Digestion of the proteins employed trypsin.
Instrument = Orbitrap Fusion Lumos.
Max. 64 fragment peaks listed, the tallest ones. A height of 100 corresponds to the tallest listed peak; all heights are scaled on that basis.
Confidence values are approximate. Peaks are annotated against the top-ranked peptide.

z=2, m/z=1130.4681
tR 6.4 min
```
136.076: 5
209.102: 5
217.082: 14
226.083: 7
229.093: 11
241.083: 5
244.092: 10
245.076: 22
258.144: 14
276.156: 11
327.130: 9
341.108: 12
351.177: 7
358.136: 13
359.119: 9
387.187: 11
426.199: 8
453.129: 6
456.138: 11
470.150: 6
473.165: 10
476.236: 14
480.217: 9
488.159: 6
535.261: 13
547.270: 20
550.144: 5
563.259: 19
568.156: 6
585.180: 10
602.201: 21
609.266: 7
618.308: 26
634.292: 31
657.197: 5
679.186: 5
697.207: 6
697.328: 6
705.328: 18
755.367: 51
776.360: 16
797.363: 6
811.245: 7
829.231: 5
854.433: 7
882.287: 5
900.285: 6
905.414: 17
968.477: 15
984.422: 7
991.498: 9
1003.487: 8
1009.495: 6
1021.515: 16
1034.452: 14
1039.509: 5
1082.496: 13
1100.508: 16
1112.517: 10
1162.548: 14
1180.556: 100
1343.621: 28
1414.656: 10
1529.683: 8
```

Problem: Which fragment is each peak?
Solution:
  276.156 y2 +EK
  476.236 y4 +AE
  547.270 y5 +A
  618.308 y6 +A
  755.367 y7 +H
  854.433 y8 +V
  968.477 y9 +N
  1180.556 y11 +PD
  1343.621 y12 +Y
  1414.656 y13 +A
  1529.683 y14 +D
  245.076 b2 +DE
  359.119 b3 +N
  473.165 b4 +N
  602.201 b5 +E
  258.144 y2-H2O
  387.187 y3-H2O
  1162.548 y11-H2O
  341.108 b3-H2O
  456.138 b4-NH3
  585.180 b5-NH3
  900.285 b8-NH3
  217.082 a2
  209.102 int HA
  226.083 int EN-H2O
  229.093 int NN
  244.092 int EN
  327.130 int PDN
  351.177 int NVH
  358.136 int ENN
  426.199 int PDNV
  488.159 int NEED
  563.259 int PDNVH
  634.292 int PDNVHA
  136.076 imm(Y)

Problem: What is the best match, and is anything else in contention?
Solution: DENNEEDAYPDNVHAAAEEK [99%]

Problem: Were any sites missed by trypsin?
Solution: Missed sites: 0.